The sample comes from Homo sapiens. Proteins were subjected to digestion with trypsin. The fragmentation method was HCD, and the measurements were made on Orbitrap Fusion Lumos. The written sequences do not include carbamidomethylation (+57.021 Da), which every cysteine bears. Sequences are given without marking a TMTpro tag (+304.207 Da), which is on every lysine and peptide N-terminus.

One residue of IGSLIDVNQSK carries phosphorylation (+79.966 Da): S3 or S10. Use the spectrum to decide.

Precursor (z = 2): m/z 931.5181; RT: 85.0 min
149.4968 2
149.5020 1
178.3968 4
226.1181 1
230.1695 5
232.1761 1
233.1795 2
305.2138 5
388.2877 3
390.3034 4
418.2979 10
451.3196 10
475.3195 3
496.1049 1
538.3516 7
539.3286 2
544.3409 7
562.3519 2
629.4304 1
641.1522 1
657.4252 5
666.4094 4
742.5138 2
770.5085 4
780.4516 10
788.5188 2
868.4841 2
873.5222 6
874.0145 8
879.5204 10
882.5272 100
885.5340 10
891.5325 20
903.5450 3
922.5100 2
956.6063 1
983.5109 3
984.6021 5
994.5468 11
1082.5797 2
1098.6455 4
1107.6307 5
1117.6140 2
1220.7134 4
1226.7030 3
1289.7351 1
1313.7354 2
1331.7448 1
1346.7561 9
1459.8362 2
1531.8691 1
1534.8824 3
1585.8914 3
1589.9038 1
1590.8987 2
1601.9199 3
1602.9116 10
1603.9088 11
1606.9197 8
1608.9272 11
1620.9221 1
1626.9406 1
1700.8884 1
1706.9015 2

The site is S3, and the peptide is written IGS(ph)LIDVNQSK. The signal assigned to y4 at 780.4516, y5 at 879.5204 and y6 at 994.5468 is compatible with S3 and not with S10.

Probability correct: 99%
Ion assignments: {"305.2138": "cleaved tag", "390.3034": "a1", "418.2979": "b1", "451.3196": "y1", "475.3195": "b2", "538.3516": "y2", "544.3409": "b3-H3PO4", "657.4252": "b4-H3PO4", "666.4094": "y3", "770.5085": "b5-H3PO4", "780.4516": "y4", "868.4841": "b5", "879.5204": "y5", "882.5272": "prec-H3PO4²⁺", "885.5340": "b6-H3PO4", "922.5100": "prec-H2O²⁺", "983.5109": "b6", "984.6021": "b7-H3PO4", "994.5468": "y6", "1082.5797": "b7", "1098.6455": "b8-H3PO4", "1107.6307": "y7", "1220.7134": "y8", "1226.7030": "b9-H3PO4", "1289.7351": "y9-H3PO4", "1313.7354": "b10-H3PO4", "1346.7561": "y10-H3PO4"}